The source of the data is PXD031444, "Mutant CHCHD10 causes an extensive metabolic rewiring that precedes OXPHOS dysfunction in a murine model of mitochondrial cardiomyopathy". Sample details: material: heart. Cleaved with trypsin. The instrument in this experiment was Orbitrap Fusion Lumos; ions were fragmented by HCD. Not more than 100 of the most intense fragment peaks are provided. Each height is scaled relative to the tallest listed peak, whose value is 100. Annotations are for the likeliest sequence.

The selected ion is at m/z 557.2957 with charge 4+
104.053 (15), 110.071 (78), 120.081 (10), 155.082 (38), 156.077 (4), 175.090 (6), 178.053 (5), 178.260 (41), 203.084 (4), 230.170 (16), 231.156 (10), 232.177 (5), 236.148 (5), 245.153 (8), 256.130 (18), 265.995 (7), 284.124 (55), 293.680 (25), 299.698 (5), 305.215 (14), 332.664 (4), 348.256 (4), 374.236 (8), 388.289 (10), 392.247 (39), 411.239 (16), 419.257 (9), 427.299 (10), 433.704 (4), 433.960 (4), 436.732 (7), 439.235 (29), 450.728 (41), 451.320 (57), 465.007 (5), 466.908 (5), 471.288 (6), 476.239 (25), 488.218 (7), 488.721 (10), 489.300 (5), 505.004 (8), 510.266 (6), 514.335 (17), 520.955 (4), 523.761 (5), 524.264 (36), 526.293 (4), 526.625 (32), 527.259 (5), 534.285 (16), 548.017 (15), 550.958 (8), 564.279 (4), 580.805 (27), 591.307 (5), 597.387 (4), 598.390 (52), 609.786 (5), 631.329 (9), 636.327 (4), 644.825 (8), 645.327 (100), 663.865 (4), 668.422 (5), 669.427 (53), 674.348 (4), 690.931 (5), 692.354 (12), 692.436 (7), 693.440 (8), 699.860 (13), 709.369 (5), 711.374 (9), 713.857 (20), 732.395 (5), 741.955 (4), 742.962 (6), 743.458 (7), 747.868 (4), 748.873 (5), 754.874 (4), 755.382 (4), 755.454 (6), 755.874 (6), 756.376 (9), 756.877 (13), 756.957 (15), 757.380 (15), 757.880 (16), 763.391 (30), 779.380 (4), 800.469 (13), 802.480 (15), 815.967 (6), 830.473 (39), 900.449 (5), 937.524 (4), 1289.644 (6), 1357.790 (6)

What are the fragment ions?
- b9(2+), 645.327
- immonium H, 110.071
- y1, 451.320
- y3, 669.427
- y2, 598.390
- b6(2+), 450.728
- b7(2+), 524.264
- b5, 763.391
- b8(2+), 580.805
- b10(3+), 476.239
- b10(2+), 713.857
- b2, 534.285
- immonium M, 104.053
- cleaved tag, 305.215
- y4, 800.469
- b4, 692.354
- immonium F, 120.081
- b1, 419.257
- int. MA-CO, 175.090
- b9, 1289.644
- y2(2+), 299.698
- b6, 900.449
- b3, 591.307
- y9(2+), 732.395
- int. HFLE, 527.259
- b4-H2O, 674.348
- y5, 937.524
- y8(2+), 663.865
- int. MA, 203.084
- b9-H2O(2+), 636.327
- b11(2+), 779.380

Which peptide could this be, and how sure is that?
(tmtpro)-NN(deam)GTAHFLEHMAFK(tmtpro)
Estimated probability: 0.98

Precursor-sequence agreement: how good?
The error is -0.5 ppm, given a calculated m/z of 557.2960.